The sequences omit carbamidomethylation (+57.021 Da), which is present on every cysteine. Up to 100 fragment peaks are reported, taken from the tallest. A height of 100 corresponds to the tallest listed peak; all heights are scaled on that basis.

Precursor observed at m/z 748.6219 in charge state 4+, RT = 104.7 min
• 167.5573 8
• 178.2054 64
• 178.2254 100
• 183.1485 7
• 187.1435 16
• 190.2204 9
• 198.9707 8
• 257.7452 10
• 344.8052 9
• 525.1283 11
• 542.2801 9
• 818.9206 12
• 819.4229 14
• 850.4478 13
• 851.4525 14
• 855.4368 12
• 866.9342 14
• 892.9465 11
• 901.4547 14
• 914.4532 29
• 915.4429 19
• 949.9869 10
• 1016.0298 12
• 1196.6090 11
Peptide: TEHKLEITMLSQGVSM[Oxidation]LYSFFM[Oxidation]PAAK
Estimated probability: 0.50
Other contenders: TEHKLEITM[Oxidation]LSQGVSMLYSFFM[Oxidation]PAAK (confidence 0.05); anything else (confidence 0.45)
Too few site-determining ions to place the modification firmly.
Precursor neutral mass: 2990.458 Da
Peak annotations for the leading candidate:
y8	914.45
b15-NH3++	819.42
b7	851.45
b16++	901.45
y8-CH4SO	850.45
b15-H2O++	818.92
b16-NH3++	892.95
b9++	542.28

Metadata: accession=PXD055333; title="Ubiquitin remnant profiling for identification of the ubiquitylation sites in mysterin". The sample comes from Homo sapiens. Sample conditions: strain: HEK293T; material: cells; genotype: mysterin RING finger mutant (H4014N) overexpression; extract: K-ε-GG ubiquitin remnant peptide enrichment. Protein cleavage by trypsin. These are HCD spectra acquired on Orbitrap Fusion Lumos.